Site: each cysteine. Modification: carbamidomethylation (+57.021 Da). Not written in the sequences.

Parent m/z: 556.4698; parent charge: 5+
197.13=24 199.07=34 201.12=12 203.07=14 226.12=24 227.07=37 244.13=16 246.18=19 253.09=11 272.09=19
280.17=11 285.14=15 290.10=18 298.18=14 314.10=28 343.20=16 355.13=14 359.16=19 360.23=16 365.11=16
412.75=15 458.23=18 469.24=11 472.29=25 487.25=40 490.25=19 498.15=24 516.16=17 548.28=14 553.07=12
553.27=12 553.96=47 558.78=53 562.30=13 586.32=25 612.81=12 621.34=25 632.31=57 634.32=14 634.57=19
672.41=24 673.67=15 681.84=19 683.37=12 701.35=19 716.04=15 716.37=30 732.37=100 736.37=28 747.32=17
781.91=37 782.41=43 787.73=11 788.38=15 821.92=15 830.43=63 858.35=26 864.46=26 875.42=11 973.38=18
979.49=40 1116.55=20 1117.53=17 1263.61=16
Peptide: EDSSDVKDDKPVTVFHDKDNFNVK
Match confidence: very high
Not ruled out: none in contention
Calculated monoisotopic mass: 2777.3144 Da
Intensity explained: 71%
Cleavages seen: 13 of 23
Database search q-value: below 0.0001
Protein match: Uncharacterized protein (FUG_LOCUS431643, A0A2H3FS21)
Organism: Gibberella zeae
Observed mass: 2777.313 Da
Order not shown by the fragments: E1-V6, K7-K10, N20-F21, V23-K24
Peaks accounted for: 197.13 (internal-PV); 201.12 (internal-VT); 203.07 (internal-DS); 227.07 (b2-H2O); 244.13 (internal-KD); 246.18 (y2); 253.09 (internal-HD); 272.09 (internal-DSS-H2O); 280.17 (internal-PVT-H2O); 285.14 (internal-FH); 290.10 (internal-DSS); 298.18 (internal-PVT); 314.10 (b3-H2O); 343.20 (y3-NH3); 359.16 (internal-KDD); 360.23 (y3); 458.23 (internal-DVKD); 487.25 (internal-KDDK); 490.25 (y8++); 516.16 (b5-H2O); 553.96 (y14+++); 558.78 (y9++); 621.34 (y5); 632.31 (y10++); 681.84 (y11++); 716.04 (y18+++); 716.37 (y18+++ isotope); 732.37 (y12++); 736.37 (y6); 781.91 (y13++); 782.41 (y13++ isotope); 821.92 (y14-NH3++); 830.43 (y14++); 858.35 (b8-H2O); 864.46 (y7); 973.38 (b9-H2O); 979.49 (y8); 1116.55 (y9); 1263.61 (y10)

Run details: Organism of origin: Fusarium graminearum. Sample details: extract: stress granule-enriched fraction. The proteins had been digested by trypsin. Data were collected on Q Exactive.